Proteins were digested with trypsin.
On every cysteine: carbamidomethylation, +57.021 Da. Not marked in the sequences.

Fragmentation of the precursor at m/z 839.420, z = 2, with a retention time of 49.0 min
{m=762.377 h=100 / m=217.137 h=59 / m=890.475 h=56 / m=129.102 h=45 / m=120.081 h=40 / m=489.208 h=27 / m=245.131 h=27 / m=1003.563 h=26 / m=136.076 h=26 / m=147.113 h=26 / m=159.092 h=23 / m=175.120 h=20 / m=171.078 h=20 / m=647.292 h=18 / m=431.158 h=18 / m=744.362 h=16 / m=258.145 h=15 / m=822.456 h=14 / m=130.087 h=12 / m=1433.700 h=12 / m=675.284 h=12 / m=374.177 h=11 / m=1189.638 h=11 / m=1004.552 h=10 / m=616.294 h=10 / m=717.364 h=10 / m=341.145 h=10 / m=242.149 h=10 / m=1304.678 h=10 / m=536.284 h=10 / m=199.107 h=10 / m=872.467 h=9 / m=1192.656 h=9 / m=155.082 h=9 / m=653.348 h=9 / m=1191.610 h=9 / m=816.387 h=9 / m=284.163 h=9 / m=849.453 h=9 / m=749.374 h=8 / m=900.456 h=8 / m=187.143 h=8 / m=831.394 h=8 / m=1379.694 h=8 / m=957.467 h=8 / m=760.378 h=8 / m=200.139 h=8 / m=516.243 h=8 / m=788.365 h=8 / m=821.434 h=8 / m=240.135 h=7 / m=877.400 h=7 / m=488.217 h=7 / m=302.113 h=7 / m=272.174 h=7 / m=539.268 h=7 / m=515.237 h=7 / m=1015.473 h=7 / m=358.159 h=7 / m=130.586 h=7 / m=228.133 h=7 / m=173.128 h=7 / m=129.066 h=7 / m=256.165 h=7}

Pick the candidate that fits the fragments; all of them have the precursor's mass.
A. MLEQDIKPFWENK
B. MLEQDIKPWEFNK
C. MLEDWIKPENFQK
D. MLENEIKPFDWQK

Candidate C. Matching b and y ions: 6 for A, 6 for B, 14 for C and 7 for D.

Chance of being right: 99%
Annotation: 120.081 = immonium F, 129.102 = y1-H2O, 130.087 = y1-NH3, 147.113 = y1, 159.092 = immonium W, 217.137 = a2, 245.131 = b2, 258.145 = y2-NH3, 302.113 = internal-DW, 341.145 = internal-PEN, 374.177 = b3, 431.158 = internal-EDW, 488.217 = internal-PENF, 489.208 = b4, 536.284 = y4, 647.292 = a5, 675.284 = b5, 717.364 = y11²⁺, 744.362 = y6-H2O, 762.377 = y6, 788.365 = b6, 872.467 = y7-H2O, 890.475 = y7, 1003.563 = y8, 1189.638 = y9, 1304.678 = y10, 1433.700 = y11